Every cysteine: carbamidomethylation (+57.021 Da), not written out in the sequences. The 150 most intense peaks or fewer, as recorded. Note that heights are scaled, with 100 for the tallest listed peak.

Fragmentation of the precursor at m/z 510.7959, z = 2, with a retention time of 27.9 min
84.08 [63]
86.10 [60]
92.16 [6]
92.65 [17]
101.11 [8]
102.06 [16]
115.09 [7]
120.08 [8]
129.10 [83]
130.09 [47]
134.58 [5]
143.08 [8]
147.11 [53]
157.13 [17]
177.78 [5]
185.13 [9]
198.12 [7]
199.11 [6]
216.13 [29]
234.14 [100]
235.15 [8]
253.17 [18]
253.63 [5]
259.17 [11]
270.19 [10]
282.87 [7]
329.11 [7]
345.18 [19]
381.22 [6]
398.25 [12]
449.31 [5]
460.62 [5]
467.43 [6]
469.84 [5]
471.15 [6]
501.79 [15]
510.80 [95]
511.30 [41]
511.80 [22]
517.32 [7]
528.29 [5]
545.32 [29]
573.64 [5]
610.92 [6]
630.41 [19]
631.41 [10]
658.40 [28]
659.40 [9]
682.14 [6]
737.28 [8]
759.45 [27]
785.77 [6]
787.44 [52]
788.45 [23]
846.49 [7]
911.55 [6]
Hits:
1) IRQFLESK, probability 99%
Modified residues: none
Chemical formula: C46H77N13O13
Explained intensity: 83%
Observed mass: 1019.577 Da
Peak annotations: 84.08 imm(K-NH3) | 86.10 imm(L/I) | 101.11 imm(K) | 102.06 imm(E) | 120.08 imm(F) | 129.10 y1-H2O | 130.09 y1-NH3 | 147.11 y1 | 216.13 y2-H2O | 234.14 y2 | 235.15 y2 13C | 253.17 b2-NH3 | 270.19 b2 | 345.18 y3-H2O | 381.22 b3-NH3 | 398.25 b3 | 501.79 precursor-H2O 2+ | 510.80 precursor 2+ | 511.30 precursor 2+ 13C | 511.80 precursor 2+ 13C2 | 517.32 a4 | 528.29 b4-NH3 | 545.32 b4 | 630.41 a5 | 631.41 a5 13C | 658.40 b5 | 659.40 b5 13C | 759.45 a6 | 787.44 b6 | 788.45 b6 13C

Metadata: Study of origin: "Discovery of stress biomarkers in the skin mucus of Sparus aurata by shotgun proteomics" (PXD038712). The origin of the sample is Sparus aurata. Skin mucus diluted, solubilised with DTT/EDTA buffer, cleaned up with a 2D clean-up kit, SP3 preparation, trypsin/LysC digestion; nanoLC C18 (50 cm) on Q Exactive, positive DDA top-10 HCD. The sample: material: skin mucus; treatment: hypoxia. The digesting enzyme was trypsin. Data acquired on Q Exactive.